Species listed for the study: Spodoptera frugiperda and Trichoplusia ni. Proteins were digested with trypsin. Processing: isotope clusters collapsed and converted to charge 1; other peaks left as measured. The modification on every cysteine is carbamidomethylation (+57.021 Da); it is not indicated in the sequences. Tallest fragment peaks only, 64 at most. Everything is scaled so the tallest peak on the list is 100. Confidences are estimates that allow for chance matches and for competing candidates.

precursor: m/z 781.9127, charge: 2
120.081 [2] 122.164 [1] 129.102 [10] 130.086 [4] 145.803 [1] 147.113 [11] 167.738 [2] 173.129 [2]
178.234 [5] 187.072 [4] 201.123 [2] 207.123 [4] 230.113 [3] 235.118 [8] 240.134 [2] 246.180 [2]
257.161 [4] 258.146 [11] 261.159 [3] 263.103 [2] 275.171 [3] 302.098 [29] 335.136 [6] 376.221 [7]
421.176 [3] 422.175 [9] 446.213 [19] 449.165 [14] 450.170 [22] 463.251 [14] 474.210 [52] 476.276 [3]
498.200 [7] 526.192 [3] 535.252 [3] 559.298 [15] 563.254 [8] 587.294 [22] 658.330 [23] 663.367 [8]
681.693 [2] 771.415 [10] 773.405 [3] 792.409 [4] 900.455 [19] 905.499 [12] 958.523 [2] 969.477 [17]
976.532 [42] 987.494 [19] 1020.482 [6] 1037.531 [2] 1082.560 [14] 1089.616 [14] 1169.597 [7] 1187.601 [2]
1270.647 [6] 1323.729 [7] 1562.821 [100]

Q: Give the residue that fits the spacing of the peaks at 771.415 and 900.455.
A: A difference of 129.040 is observed; it matches glutamate (E), residue mass 129.043.

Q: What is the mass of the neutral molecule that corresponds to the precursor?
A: That works out to 1561.811 Da: (m/z − 1.00728) × 2.

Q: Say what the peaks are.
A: y1 = 147.113, y2 = 275.171, y3 = 376.221, y4 = 463.251, y6 = 663.367, y7 = 792.409, y8 = 905.499, y9 = 976.532, y10 = 1089.616, y12 = 1323.729, b5 = 474.210, b6 = 587.294, b7 = 658.330, b8 = 771.415, b9 = 900.455, b10 = 987.494, b12 = 1187.601, y1-H2O = 129.102, y1-NH3 = 130.086, y2-H2O = 257.161, y2-NH3 = 258.146, y9-H2O = 958.523, b10-H2O = 969.477, b11-H2O = 1082.560, b12-H2O = 1169.597, b13-H2O = 1270.647, a5 = 446.213, a6 = 559.298, p-NH3^2 = 773.405, p = 1562.821, internal SI-CO = 173.129, internal SI = 201.123, internal PH-CO = 207.123, internal TQ = 230.113, internal PH = 235.118

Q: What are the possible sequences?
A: {"[Gln->pyro-Glu]-QGAPHIALESISTQK": "99%"}

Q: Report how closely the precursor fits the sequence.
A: From the calculated m/z, 781.9123, an error of +0.5 ppm follows.

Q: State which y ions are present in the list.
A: y1, y2, y3, y4, y6, y7, y8, y9, y10 and y12.